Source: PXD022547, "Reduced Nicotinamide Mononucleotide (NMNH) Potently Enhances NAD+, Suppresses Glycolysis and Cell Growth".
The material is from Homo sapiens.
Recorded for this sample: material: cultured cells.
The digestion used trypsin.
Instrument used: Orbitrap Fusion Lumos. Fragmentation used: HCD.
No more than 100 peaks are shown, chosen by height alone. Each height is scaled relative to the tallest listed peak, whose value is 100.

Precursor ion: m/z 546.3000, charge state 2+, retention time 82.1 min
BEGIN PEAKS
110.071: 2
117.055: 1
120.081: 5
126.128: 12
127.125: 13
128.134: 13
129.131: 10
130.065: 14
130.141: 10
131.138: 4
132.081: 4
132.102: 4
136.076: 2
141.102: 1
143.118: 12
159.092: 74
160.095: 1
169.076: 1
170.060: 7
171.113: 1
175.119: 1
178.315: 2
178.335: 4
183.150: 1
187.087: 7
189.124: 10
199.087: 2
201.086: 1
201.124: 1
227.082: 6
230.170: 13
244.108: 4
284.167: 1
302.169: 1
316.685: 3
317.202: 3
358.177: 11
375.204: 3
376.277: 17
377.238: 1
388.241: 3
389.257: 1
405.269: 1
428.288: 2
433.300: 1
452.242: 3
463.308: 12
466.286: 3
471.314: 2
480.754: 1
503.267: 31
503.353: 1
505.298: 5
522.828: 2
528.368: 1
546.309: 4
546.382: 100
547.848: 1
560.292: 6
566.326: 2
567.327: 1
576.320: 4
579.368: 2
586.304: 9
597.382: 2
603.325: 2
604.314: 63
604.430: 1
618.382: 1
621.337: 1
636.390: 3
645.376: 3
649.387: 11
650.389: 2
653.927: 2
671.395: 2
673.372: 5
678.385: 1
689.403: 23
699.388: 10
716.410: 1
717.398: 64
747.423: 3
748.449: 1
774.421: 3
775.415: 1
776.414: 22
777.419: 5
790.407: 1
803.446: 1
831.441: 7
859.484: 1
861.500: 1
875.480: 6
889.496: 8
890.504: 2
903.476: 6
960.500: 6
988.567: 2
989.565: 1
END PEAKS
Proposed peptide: (tmt)-SADTLWGI
P(correct): 0.99
Modifications: a TMT 6/10/11-plex tag on the N-terminus | Molecular formula: C47[13C]4H79N10[15N]O15 | Calculated mass: 1090.5862 Da | Precursor error: -0.7 ppm | Bonds covered: 7 of 7 | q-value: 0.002 | Specificity: one end was not made by the enzyme | Residues the ladder does not order: none
Peak identities: immonium W 159.092, b5 717.398, b4 604.314, b3 503.267, a5 689.403, tag ion 230.170, reporter ion 127.125, reporter ion 128.134, reporter ion 126.128, b5-H2O 699.388, reporter ion 129.131, y2 189.124, reporter ion 130.141, b4-H2O 586.304, b7 960.500, a6 875.480, b6 903.476, reporter ion 131.138, y1 132.102, WG internal 244.108, a4 576.320, b2 388.241, b1 317.202, y3 375.204, y2-H2O 171.113, immonium W isotope 160.095